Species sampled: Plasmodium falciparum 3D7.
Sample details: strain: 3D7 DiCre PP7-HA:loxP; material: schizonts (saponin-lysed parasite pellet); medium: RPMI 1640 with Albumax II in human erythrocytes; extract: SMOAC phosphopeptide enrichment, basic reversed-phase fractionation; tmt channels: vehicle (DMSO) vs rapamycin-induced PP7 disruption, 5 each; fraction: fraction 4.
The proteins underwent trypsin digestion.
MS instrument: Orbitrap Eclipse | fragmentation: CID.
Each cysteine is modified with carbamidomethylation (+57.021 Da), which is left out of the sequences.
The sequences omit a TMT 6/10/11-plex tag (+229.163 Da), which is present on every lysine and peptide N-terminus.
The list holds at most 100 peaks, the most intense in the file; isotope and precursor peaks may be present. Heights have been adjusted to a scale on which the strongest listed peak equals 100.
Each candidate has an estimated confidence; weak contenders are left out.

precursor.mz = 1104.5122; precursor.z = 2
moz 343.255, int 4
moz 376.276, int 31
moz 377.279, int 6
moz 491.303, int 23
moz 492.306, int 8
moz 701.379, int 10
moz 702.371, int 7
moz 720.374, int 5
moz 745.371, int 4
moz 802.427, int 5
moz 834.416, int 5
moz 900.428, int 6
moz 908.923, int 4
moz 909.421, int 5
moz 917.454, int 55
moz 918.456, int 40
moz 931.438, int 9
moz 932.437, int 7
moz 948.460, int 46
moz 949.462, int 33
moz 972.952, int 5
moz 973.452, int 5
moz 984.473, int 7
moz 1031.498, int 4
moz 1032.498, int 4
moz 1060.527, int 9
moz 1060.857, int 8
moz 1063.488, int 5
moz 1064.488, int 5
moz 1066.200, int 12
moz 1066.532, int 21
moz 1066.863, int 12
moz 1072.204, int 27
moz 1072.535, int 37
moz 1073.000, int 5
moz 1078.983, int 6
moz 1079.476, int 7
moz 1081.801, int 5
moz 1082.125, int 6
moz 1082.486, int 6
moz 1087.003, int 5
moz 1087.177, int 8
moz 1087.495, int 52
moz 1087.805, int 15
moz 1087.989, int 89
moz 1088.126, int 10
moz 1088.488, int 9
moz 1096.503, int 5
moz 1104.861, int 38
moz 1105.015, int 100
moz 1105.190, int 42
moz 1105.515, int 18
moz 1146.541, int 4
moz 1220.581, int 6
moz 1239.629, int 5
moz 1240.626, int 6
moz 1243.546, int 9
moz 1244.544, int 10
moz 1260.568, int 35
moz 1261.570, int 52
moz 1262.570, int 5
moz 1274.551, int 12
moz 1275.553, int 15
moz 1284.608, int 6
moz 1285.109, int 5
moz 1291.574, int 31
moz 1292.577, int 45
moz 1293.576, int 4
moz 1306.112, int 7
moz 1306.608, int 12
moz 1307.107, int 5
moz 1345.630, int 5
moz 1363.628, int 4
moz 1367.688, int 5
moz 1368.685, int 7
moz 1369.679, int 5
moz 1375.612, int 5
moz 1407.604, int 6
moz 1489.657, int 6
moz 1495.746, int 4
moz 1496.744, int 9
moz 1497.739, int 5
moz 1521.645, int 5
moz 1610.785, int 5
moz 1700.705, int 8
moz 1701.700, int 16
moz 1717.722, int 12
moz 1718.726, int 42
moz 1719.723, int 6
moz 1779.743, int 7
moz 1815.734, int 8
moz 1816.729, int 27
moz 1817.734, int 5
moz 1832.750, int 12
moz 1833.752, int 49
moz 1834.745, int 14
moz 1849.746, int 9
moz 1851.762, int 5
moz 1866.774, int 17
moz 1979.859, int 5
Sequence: ISGSNNDNNDNNNDDK, near certain, 99%
Mods: only the fixed ones
Chemical formula: C80[13C]8H140N26[15N]2O38
Precursor error: +0.3 ppm
Explained intensity: 38%
Backbone bonds with an ion: 10 of 15
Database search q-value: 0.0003
From protein: Sodium/hydrogen exchanger (PF3D7_1303500, Q8IET0)
Position in protein: 1351-1366
Measured neutral mass: 2207.010 Da
Order not shown by the fragments: S2-N6, N13-D14
Identified fragments: 376.276 -> y1+; 491.303 -> y2+; 720.374 -> y4+; 834.416 -> y5+; 948.460 -> y6+; 1063.488 -> y7+; 1291.574 -> y9+; 343.255 -> b1+; 802.427 -> b6+; 917.454 -> b7+; 1031.498 -> b8+; 1260.568 -> b10+; 1717.722 -> b14+; 1832.750 -> b15+; 931.438 -> y6-NH3+; 1274.551 -> y9-NH3+; 900.428 -> b7-NH3+; 1243.546 -> b10-NH3+; 1700.705 -> b14-NH3+; 1815.734 -> b15-NH3+; 377.279 -> y1+ 13C; 492.306 -> y2+ 13C; 918.456 -> b7+ 13C; 932.437 -> y6-NH3+ 13C; 949.462 -> y6+ 13C; 1032.498 -> b8+ 13C; 1064.488 -> y7+ 13C; 1244.544 -> b10-NH3+ 13C; 1261.570 -> b10+ 13C; 1262.570 -> b10+ 13C2; 1275.553 -> y9-NH3+ 13C; 1292.577 -> y9+ 13C; 1293.576 -> y9+ 13C2